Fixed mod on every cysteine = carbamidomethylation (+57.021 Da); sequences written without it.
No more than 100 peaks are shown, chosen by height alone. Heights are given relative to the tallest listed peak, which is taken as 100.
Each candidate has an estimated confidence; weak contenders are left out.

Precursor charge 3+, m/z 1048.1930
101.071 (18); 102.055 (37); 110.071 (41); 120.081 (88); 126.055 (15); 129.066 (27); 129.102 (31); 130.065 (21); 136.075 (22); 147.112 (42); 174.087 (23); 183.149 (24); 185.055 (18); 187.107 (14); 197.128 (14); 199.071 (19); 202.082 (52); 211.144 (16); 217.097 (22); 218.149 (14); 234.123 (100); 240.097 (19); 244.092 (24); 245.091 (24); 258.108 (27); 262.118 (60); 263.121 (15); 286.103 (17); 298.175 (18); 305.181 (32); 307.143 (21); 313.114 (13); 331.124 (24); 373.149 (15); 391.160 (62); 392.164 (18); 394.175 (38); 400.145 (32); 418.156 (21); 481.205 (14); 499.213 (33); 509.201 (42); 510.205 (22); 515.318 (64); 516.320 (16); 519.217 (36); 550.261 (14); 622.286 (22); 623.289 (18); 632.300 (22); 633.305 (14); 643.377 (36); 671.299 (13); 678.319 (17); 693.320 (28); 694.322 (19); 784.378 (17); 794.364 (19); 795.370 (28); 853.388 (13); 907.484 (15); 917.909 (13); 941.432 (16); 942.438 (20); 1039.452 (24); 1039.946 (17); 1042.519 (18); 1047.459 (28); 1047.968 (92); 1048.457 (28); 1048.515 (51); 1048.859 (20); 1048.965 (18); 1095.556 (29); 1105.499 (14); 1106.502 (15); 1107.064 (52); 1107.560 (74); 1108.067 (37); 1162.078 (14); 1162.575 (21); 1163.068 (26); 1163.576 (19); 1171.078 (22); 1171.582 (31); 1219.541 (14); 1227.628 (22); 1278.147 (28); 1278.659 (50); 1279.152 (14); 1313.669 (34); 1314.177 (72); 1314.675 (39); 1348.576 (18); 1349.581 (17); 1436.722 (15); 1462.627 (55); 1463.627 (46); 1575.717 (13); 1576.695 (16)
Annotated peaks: y21++ iso1 (1107.56), y25++ iso1 (1314.18), y5+ (515.32), y21++ (1107.06), b2+ (202.08), y24++ iso1 (1278.66), y1+ (147.11), Imm-H (110.07), y25++ iso2 (1314.68), y21++ iso2 (1108.07), Imm-E (102.06), y7+ (643.38), y25++ (1313.67), b5-H2O+ (499.21), b4-H2O+ (400.15), y3+ (305.18), y1-H2O+ (129.10), y22++ iso1 (1171.58), y11+ (1095.56), b15-H2O++ (795.37), y24++ (1278.15), y22-H2O++ iso2 (1163.07), b3+ (331.12), a2+ (174.09), Imm-Y (136.08), y22++ (1171.08), y23++ (1227.63), y22-H2O++ iso1 (1162.58), b4+ (418.16), y22-H2O++ iso3 (1163.58), Imm-Q (101.07), precursor-NH3+++ (1042.52), PLS internal (298.18), b2-NH3+ (185.06), b8-H2O+ (784.38), PSVHEQ internal (678.32), y5+ iso1 (516.32), y14+ (1436.72), y9+ (907.48), y2+ (218.15), y22-H2O++ (1162.08), PSVHE internal (550.26), y24++ iso2 (1279.15), b7-H2O+ (671.30), b3-H2O+ (313.11)
Suggested sequence: NSESVATIQPSVHEQVNNLTSTYGAPLSAK
Confidence: 0.99
PTMs: none
Monoisotopic mass: 3141.5578 Da
Precursor mass error: -0.2 ppm
Bonds covered: 16 of 29
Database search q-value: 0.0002
Neutral mass: 3141.557 Da
Another precursor seems to contribute: NFEQINENYFTALDSCK, charge 2, m/z 1046.97; its peaks: b2+ (262.12), y2+ (307.14), b3+ (391.16), y3+ (394.18), y4+ (509.20), b4+ (519.22), y5+ (622.29), b5+ (632.30), y6+ (693.32), y7+ (794.36), y8+ (941.43)

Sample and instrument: The sample under study is from Brugia malayi. Experimental condition: material: whole worms; time: adult male; treatment: PNGase F deglycosylation in 18O water; extract: total tryptic peptides (no enrichment). Cleaved with trypsin. The instrument in this experiment was Q Exactive.